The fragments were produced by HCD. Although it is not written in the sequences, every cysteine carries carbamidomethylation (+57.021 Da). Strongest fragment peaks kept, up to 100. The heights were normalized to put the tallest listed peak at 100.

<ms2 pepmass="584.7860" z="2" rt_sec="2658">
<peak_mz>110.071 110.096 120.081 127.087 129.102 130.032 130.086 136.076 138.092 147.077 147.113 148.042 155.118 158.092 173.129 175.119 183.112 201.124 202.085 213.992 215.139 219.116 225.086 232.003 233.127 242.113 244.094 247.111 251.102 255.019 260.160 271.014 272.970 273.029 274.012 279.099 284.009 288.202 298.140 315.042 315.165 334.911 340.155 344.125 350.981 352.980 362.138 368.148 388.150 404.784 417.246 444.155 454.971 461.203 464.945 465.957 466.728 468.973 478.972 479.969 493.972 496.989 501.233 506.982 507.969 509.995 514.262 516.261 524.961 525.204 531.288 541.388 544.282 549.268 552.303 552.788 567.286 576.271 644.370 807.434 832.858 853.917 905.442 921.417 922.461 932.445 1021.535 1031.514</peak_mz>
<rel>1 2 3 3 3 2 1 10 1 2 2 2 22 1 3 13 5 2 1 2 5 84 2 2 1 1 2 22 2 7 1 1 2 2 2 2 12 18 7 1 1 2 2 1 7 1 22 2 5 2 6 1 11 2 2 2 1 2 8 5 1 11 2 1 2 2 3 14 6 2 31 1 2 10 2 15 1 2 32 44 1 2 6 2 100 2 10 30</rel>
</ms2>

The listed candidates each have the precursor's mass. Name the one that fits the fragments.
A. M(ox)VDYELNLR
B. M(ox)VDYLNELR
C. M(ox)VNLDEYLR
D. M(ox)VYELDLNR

Select B (M(ox)VDYLNELR).

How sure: firm, 99%
Identified fragments: 922.46 [y7], 219.12 [a2], 807.43 [y6], 644.37 [y5], 531.29 [y4], 362.14 [b3], 247.11 [b2], 288.20 [y2], 552.79 [precursor-CH4SO²⁺], 175.12 [y1], 136.08 [imm. Y], 1021.54 [y8], 298.14 [b3-CH4SO], 417.25 [y3], 905.44 [y7-NH3], 183.11 [b2-CH4SO], 514.26 [y4-NH3], 576.27 [precursor-NH3²⁺], 244.09 [internal-NE], 251.10 [internal-DY-CO], 279.10 [internal-DY], 525.20 [b4], 461.20 [b4-CH4SO], 344.13 [b3-H2O], 158.09 [y1-NH3]